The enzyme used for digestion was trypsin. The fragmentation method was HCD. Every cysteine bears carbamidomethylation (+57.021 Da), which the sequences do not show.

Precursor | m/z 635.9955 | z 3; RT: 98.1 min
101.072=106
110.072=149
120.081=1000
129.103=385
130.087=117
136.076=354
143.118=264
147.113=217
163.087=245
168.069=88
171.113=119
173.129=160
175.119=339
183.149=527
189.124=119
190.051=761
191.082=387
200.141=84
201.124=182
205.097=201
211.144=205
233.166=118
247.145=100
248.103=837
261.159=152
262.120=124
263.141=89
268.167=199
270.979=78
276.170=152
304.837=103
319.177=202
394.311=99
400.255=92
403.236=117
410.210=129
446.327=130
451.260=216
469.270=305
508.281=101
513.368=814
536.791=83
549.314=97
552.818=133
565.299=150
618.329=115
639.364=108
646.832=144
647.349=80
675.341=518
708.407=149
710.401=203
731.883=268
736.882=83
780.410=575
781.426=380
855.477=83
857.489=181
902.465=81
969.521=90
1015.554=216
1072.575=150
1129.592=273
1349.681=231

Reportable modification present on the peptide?
Yes, the following: carbamylation on the N-terminus.

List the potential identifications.
(carb)-FGVPLGYGGPHAAFFAVR
Certainty: very high

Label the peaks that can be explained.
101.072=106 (n/a)
110.072=149 (immonium H)
120.081=1000 (immonium F)
129.103=385 (n/a)
130.087=117 (n/a)
136.076=354 (immonium Y)
143.118=264 (internal LG-CO)
147.113=217 (n/a)
163.087=245 (a1)
168.069=88 (n/a)
171.113=119 (internal LG)
173.129=160 (n/a)
175.119=339 (y1)
183.149=527 (internal PL-CO)
189.124=119 (n/a)
190.051=761 (n/a)
191.082=387 (b1)
200.141=84 (n/a)
201.124=182 (n/a)
205.097=201 (n/a)
211.144=205 (internal PL)
233.166=118 (n/a)
247.145=100 (n/a)
248.103=837 (b2)
261.159=152 (n/a)
262.120=124 (n/a)
263.141=89 (n/a)
268.167=199 (internal PLG)
270.979=78 (n/a)
276.170=152 (n/a)
304.837=103 (n/a)
319.177=202 (a3)
394.311=99 (n/a)
400.255=92 (n/a)
403.236=117 (n/a)
410.210=129 (n/a)
446.327=130 (n/a)
451.260=216 (n/a)
469.270=305 (n/a)
508.281=101 (y9²⁺)
513.368=814 (n/a)
536.791=83 (y10²⁺)
549.314=97 (n/a)
552.818=133 (n/a)
565.299=150 (y11²⁺)
618.329=115 (n/a)
639.364=108 (y5)
646.832=144 (y12²⁺)
647.349=80 (n/a)
675.341=518 (y13²⁺)
708.407=149 (n/a)
710.401=203 (y6)
731.883=268 (y14²⁺)
736.882=83 (n/a)
780.410=575 (y15²⁺)
781.426=380 (y7)
855.477=83 (n/a)
857.489=181 (n/a)
902.465=81 (n/a)
969.521=90 (n/a)
1015.554=216 (y9)
1072.575=150 (y10)
1129.592=273 (y11)
1349.681=231 (y13)

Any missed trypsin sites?
No.

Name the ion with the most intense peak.
At m/z 120.081: immonium F, corresponding to the immonium ion of phenylalanine.